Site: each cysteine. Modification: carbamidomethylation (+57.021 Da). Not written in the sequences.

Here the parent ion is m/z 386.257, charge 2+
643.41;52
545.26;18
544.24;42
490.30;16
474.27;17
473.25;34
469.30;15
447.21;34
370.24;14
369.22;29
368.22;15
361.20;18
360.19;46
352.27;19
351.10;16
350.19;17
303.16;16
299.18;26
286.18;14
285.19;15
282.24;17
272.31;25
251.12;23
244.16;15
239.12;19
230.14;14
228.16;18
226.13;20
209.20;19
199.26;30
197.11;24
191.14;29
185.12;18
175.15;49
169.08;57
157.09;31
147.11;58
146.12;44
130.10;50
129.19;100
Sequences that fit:
1) KGIIGGVK - 98%
Elemental formula: C35H66N10O9
Share of listed intensity explained: 31%
Backbone bonds with an ion: 5 of 7
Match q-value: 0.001
Protein match: Phosphorylase b kinase regulatory subunit beta (PHKB, Q93100)
Protein's organism: Homo sapiens
Order taken from the database: G2-I3, G6-V7
Peak identities: y1+ +K (147.11), y3+ +GV (303.16), y4+ +G (360.19), y5+ +I (473.25), y7+ +GI (643.41), b3+ +KGI (299.18), b5+ +IG (469.30), y2-H2O+ (228.16), y3-H2O+ (285.19), b2-NH3+ (169.08), b3-NH3+ (282.24)

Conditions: Organism: Homo sapiens. Proteolysis: trypsin. The measurements used Q Exactive HF as the mass spectrometer and HCD for fragmentation. MS2 resolution: low (0.5 m/z tolerance).